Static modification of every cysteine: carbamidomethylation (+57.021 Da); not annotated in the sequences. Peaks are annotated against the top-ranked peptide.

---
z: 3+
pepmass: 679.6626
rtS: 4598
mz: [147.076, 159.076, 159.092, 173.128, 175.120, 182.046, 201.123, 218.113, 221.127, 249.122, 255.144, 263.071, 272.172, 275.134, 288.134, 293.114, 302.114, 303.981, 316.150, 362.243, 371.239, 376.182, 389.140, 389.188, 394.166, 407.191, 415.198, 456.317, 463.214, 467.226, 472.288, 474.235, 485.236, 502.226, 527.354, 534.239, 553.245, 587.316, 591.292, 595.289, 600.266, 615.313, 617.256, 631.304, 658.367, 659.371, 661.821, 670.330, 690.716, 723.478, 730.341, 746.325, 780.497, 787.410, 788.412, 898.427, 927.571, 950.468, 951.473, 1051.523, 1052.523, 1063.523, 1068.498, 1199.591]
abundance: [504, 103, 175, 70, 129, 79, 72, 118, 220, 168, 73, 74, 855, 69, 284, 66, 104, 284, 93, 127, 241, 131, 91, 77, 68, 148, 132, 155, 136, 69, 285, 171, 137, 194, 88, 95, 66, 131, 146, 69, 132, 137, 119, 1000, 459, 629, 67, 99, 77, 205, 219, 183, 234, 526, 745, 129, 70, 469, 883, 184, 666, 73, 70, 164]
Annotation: y4 at 456.317, y5 +A at 527.354, y7 +PV at 723.478, y7++ at 362.243, y8 +G at 780.497, y9 +F at 927.571, b2 +DM[Oxidation] at 263.071
Top candidate: DM[Oxidation]LCSQEETFGPVAPVIK (90%)
Chemical formula: C88H141N21O30S2
Monoisotopic mass: 2035.9595 Da
Protein match: Succinate-semialdehyde dehydrogenase (ALDH5A1, A0AAA9TXM1)
Position in protein: 422-439
Organism: Bos taurus
Precursor neutral mass: 2035.966 Da
Probable second peptide in the scan: GTFTYEWTVPR (2+), giving b2 at 159.076, y1 at 175.120, y2 at 272.172, y3 at 371.239, b4 at 407.191, y4 at 472.288, y5 at 658.367, y6 at 787.410, y8 at 1051.523

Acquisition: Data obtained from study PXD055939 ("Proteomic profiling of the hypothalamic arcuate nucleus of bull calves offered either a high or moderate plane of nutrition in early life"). Sample organism: Bos taurus. Protease for the digest: trypsin. Instrument: Q Exactive HF, HCD.